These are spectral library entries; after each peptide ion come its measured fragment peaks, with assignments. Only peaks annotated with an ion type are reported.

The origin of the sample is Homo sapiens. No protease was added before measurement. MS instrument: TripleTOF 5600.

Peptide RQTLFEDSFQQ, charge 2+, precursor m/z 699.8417
120.0830 555 imm(F)
147.0780 352 y1
258.1100 530 y2-NH3
386.2110 112 b3
499.2940 339 b4
646.3660 442 b5
747.4120 131 a6
775.4120 448 b6
890.4490 797 b7
959.4600 386 b8-H2O
977.4680 707 b8
1124.5330 749 b9
1252.5940 999 b10
Match probability: 99%